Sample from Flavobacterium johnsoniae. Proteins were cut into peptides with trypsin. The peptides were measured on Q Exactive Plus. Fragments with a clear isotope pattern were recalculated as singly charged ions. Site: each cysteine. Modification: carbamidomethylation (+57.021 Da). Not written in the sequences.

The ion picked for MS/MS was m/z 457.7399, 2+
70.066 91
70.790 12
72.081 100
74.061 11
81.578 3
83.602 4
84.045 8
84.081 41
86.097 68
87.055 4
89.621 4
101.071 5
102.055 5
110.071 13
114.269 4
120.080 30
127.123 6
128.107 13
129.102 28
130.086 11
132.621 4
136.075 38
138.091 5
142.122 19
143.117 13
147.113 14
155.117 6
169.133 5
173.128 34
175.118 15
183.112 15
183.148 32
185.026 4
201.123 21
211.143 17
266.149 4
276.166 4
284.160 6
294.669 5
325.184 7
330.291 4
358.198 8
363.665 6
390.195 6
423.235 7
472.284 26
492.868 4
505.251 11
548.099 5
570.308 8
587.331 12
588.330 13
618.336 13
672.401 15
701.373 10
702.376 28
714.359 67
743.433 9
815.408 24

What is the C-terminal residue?
R, arginine.

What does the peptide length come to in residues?
Residue count: 8.

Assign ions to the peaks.
y1: 175.118
y2: 276.166
y3: 423.235
y4: 570.308
y6: 714.359
y7: 815.408
b2: 201.123
b2-H2O: 183.112
a2: 173.128
V immonium: 72.081
T immonium: 74.061
F immonium: 120.080

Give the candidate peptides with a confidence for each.
VTSGFFTR
Match confidence: 0.99
Other candidates: nothing close

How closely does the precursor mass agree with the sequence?
The error is -0.6 ppm, given a calculated m/z of 457.7402.